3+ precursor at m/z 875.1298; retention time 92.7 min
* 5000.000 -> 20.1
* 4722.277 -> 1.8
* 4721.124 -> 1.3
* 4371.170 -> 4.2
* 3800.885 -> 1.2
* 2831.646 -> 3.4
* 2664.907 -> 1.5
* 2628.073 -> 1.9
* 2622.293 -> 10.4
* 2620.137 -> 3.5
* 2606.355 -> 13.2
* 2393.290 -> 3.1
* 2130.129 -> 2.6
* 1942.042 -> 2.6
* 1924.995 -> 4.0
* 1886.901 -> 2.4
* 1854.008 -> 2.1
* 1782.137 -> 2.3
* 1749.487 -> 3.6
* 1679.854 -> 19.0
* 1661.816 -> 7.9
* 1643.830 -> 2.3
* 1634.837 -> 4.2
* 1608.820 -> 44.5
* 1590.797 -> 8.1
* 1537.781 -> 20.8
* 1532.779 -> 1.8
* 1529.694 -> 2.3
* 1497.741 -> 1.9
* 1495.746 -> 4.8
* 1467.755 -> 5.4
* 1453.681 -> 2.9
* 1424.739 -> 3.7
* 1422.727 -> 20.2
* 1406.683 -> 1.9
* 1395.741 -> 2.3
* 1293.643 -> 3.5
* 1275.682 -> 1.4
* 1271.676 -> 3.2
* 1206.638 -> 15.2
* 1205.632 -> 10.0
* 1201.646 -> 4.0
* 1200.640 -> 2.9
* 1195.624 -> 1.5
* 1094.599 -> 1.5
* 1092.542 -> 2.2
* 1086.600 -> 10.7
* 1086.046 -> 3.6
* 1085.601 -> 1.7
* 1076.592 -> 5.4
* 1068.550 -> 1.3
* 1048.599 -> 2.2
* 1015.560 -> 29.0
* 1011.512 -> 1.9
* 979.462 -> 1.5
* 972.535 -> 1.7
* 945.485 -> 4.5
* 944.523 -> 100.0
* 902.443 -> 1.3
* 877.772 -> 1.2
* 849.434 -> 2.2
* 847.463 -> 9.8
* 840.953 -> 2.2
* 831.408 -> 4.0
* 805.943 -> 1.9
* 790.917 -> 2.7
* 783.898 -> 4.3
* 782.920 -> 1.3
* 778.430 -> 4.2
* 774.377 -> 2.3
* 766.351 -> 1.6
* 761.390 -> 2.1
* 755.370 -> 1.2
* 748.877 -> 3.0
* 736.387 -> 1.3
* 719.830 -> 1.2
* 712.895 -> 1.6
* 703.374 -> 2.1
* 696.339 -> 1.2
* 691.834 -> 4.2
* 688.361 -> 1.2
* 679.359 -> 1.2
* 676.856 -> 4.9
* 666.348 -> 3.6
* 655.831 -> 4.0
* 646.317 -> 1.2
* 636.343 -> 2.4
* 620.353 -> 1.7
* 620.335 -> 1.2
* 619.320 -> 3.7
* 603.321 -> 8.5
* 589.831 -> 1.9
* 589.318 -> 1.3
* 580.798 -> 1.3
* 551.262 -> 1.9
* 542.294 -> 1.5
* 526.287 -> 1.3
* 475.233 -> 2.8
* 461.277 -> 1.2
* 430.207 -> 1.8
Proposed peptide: ILDWHIANLEFANAAPLNC(cam)LSLK - 0.98
Formula: C120H187N31O33S
Calculated monoisotopic mass: 2622.3628 Da
Bond coverage: 9 of 22
Observed mass: 2622.368 Da
Order not shown by the fragments: I1-I6, A7-L9, L17-K23
Interpreted peaks: {"y7": 847.463, "y8": 944.523, "y9": 1015.560, "y10": 1086.600, "y11": 1200.640, "y12": 1271.676, "y12^2": 636.343, "b6": 778.430, "b9": 1076.592, "b10": 1205.632, "b10^2": 603.321, "b11^2": 676.856, "b13": 1537.781, "b14": 1608.820, "b15": 1679.854, "b12-H2O^2": 703.374, "b14-H2O": 1590.797, "a9": 1048.599, "y11+i": 1201.646}

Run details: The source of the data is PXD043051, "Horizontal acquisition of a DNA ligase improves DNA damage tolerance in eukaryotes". The sample derives from Adineta vaga. Experimental condition: material: whole animal soluble protein extract. Peptides were produced with trypsin as the protease. The mass spectrometer used for acquisition was timsTOF Pro.